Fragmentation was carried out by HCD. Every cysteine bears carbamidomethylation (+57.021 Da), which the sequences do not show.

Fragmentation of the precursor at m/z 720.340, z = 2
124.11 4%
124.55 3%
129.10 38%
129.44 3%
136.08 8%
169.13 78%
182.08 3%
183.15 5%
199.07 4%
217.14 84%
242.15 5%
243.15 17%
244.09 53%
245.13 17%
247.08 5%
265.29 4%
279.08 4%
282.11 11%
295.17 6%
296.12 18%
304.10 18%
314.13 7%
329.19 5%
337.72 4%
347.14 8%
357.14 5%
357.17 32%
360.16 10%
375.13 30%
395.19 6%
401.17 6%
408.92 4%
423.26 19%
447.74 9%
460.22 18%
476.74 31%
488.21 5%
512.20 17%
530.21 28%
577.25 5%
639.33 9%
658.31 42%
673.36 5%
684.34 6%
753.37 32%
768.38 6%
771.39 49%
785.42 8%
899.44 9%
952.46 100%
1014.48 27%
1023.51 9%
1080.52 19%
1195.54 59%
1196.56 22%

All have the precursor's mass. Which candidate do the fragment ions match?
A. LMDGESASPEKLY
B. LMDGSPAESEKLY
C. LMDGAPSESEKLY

The peptide is LMDGAPSESEKLY (C).

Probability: 0.99
Peak labels:
m/z 136.08: Y immonium
m/z 182.08: y1
m/z 217.14: a2
m/z 244.09: int(DGA)
m/z 245.13: b2
m/z 295.17: y2
m/z 296.12: int(PSE-H2O)
m/z 304.10: int(MDG)
m/z 314.13: int(PSE)
m/z 360.16: b3
m/z 375.13: int(MDGA)
m/z 401.17: int(PSES)
m/z 423.26: y3
m/z 460.22: a5
m/z 476.74: y8²⁺
m/z 488.21: b5
m/z 530.21: int(PSESE)
m/z 639.33: y5
m/z 658.31: int(PSESEK)
m/z 768.38: y6
m/z 952.46: y8
m/z 1023.51: y9
m/z 1080.52: y10
m/z 1195.54: y11